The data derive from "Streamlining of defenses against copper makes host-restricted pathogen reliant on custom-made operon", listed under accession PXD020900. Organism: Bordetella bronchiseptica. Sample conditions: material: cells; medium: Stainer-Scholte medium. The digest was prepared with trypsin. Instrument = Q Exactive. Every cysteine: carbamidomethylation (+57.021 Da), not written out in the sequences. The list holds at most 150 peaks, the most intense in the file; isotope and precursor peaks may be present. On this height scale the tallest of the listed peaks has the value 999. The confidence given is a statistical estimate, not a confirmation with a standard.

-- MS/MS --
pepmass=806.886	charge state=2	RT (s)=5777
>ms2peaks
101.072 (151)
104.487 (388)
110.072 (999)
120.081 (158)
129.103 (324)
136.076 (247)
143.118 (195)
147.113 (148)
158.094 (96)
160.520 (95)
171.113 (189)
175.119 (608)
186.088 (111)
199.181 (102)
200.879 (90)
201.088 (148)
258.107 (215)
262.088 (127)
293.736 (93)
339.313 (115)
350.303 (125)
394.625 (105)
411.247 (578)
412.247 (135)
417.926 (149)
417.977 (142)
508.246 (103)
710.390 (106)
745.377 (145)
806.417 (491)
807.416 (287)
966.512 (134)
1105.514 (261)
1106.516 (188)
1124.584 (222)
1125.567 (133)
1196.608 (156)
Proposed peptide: AEGLHTCVQAAWNR 0.90
Modified residues: only the fixed ones
Chemical formula: C68H105N23O21S
From protein: Nitroreductase family protein (L490_0376, A0ABR4R887)
Organism: Bordetella bronchiseptica
Measured neutral mass: 1611.757 Da
Peak assignments: {"175.12": "y1", "745.38": "y6", "1105.51": "y9", "201.09": "b2", "258.11": "b3", "508.25": "b5", "158.09": "y1-NH3", "101.07": "imm Q", "110.07": "imm H", "1106.52": "y9 iso1"}
Probable second peptide in the scan: GLSSAASAANAAIDHVR [z=2] - b2 171.11, y3 411.25, y6 710.39, y9 966.51, y11 1124.58